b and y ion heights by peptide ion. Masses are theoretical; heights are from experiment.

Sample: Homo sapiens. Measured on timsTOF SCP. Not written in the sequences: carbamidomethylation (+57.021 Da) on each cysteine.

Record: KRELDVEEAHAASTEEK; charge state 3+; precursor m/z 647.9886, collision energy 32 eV
(276.155, 82%) (y2)
(472.228, 61%) (y9^2+)
(593.278, 52%) (y5)
(601.270, 66%) (y11^2+)
(639.826, 100%) (b11^2+)
(642.357, 28%) (b5)
(664.315, 27%) (y6)
(675.344, 57%) (b12^2+)
(735.352, 44%) (y7)
(833.905, 47%) (b15^2+)
(898.427, 55%) (b16^2+)
(999.511, 41%) (b8)
(1207.607, 29%) (b10)

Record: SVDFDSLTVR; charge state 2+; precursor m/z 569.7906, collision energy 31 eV
(302.135, 44%) (b3)
(375.235, 29%) (y3)
(449.203, 30%) (b4)
(488.319, 34%) (y4)
(564.230, 26%) (b5)
(575.351, 100%) (y5)
(690.378, 97%) (y6)
(837.446, 30%) (y7)
(952.473, 55%) (y8)

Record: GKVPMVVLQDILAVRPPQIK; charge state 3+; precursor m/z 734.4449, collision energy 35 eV
(285.192, 66%) (b3)
(382.245, 61%) (b4)
(513.285, 31%) (b5)
(567.872, 81%) (y10^2+)
(582.361, 55%) (y5)
(612.354, 61%) (b6)
(689.414, 77%) (y12^2+)
(711.422, 70%) (b7)
(738.462, 38%) (y6)
(795.490, 100%) (y14^2+)
(810.487, 54%) (b15^2+)
(837.531, 56%) (y7)
(845.025, 99%) (y15^2+)
(908.568, 73%) (y8)
(910.545, 90%) (y16^2+)
(959.071, 78%) (y17^2+)
(971.569, 64%) (b18^2+)
(1008.606, 78%) (y18^2+)
(1021.652, 32%) (y9)
(1028.111, 57%) (b19^2+)

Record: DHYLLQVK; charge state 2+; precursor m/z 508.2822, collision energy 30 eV
(416.156, 99%) (b3)
(487.324, 84%) (y4)
(529.241, 100%) (b4)
(642.325, 76%) (b5)
(763.471, 60%) (y6)
(770.383, 55%) (b6)

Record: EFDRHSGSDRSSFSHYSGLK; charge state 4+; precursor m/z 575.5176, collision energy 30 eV
(260.197, 44%) (y2)
(317.218, 69%) (y3)
(343.156, 31%) (b5^2+)
(352.690, 28%) (y6^2+)
(386.672, 40%) (b6^2+)
(392.145, 26%) (b3)
(404.250, 65%) (y4)
(415.183, 47%) (b7^2+)
(516.213, 26%) (b9^2+)
(548.246, 62%) (b4)
(567.314, 100%) (y5)
(594.263, 31%) (b10^2+)
(681.295, 41%) (b12^2+)
(685.305, 35%) (b5)
(692.336, 16%) (y12^2+)
(704.373, 33%) (y6)
(754.829, 40%) (b13^2+)
(764.363, 51%) (y14^2+)
(791.405, 15%) (y7)
(798.345, 48%) (b14^2+)
(807.879, 61%) (y15^2+)
(866.875, 56%) (b15^2+)
(876.408, 72%) (y16^2+)
(938.473, 28%) (y8)
(948.406, 51%) (b16^2+)
(1020.433, 39%) (b18^2+)
(1031.418, 29%) (b9)

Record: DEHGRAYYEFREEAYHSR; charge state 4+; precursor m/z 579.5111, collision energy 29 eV
(262.151, 54%) (y2)
(333.651, 72%) (b6^2+)
(382.136, 78%) (b3)
(399.210, 58%) (y3)
(415.183, 92%) (b7^2+)
(496.715, 64%) (b8^2+)
(561.236, 100%) (b9^2+)
(562.273, 46%) (y4)
(597.786, 66%) (y9^2+)
(633.310, 48%) (y5)
(662.307, 52%) (y10^2+)
(666.295, 25%) (b6)
(762.353, 70%) (y6)
(825.371, 65%) (y12^2+)
(860.889, 69%) (y13^2+)
(877.382, 35%) (b14^2+)
(958.914, 50%) (b15^2+)
(992.422, 48%) (b8)

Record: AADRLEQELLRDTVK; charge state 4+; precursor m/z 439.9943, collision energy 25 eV
(347.229, 49%) (y3)
(366.224, 72%) (y6^2+)
(414.210, 52%) (b4)
(487.287, 60%) (y8^2+)
(551.317, 97%) (y9^2+)
(618.357, 22%) (y5)
(656.336, 41%) (b6)
(731.441, 47%) (y6)
(756.394, 100%) (b13^2+)
(784.395, 87%) (b7)
(844.525, 61%) (y7)
(1101.626, 39%) (y9)